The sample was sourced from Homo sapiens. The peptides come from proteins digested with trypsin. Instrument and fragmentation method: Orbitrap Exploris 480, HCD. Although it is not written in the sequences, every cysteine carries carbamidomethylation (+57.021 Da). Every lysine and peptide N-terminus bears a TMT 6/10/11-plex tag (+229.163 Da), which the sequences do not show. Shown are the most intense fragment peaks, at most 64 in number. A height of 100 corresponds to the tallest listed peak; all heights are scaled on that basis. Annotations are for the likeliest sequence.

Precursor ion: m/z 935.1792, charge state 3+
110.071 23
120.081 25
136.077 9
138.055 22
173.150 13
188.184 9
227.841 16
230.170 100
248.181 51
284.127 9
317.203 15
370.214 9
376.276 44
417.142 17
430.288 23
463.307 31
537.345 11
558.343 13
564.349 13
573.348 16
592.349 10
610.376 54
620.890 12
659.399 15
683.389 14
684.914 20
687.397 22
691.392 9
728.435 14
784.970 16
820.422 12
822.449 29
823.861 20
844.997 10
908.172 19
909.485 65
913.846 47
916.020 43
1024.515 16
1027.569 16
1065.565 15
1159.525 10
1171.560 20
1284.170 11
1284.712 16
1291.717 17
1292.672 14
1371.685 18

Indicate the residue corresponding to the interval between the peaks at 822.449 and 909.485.
The gap amounts to 87.036; the matching residue is serine (S) at residue mass 87.032.

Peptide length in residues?
It contains 18 residues.

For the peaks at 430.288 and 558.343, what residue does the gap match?
The distance between the peaks is 128.055, which fits the residue mass of glutamine (Q), 128.059.

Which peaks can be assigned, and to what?
376.276 y1 +K, 463.307 y2 +S, 610.376 y3 +F, 822.449 y5 +PD, 909.485 y6 +S, 1024.515 y7 +D, 1371.685 y10 +SLF, 317.203 b1 +S, 430.288 b2 +L, 558.343 b3 +Q, 687.397 b4 +E, 913.846 p-CH4SO+++, 120.081 imm. F, 230.170 whole tag

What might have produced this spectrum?
1. SLQEM(ox)KLQSLFDSPDFSK - 99%

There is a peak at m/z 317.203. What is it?
What appears at m/z 317.203 is b1, namely the first residue (S), charge 1+.

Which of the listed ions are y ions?
y1, y2, y3, y5, y6, y7 and y10.

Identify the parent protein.
Pigment epithelium-derived factor (SERPINF1, P36955), residues 328 to 345.